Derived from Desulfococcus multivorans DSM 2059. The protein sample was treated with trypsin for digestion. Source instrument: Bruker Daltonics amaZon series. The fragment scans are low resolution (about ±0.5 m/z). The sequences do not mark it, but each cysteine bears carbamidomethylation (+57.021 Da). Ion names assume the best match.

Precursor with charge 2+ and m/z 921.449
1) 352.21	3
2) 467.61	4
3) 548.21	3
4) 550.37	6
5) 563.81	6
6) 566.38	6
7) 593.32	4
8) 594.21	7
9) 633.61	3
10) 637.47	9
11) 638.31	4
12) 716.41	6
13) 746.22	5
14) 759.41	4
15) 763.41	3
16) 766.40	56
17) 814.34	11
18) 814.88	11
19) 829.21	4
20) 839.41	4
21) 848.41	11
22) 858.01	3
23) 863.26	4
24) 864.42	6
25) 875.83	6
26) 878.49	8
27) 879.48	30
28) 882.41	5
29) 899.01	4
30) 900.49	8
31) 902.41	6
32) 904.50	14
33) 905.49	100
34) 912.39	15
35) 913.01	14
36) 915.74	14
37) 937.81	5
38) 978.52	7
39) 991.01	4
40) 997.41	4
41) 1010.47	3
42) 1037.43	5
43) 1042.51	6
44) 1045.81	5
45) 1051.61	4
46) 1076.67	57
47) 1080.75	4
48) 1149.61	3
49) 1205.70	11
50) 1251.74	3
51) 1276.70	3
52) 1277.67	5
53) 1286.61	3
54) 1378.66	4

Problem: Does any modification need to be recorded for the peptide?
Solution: None to report.

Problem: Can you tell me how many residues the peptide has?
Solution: Peptide length = 17 residues.

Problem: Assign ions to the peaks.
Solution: 352.21 b3, 566.38 b5, 593.32 y5, 637.47 b6, 638.31 b6 isotope, 763.41 y7, 766.40 b7, 814.34 y15 2+, 848.41 b16 2+, 912.39 precursor-H2O 2+, 978.52 b9, 1051.61 a10, 1076.67 y10, 1205.70 y11, 1276.70 y12, 1378.66 b13

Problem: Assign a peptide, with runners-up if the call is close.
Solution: TLHDVAEPDTGIELFGK - 0.99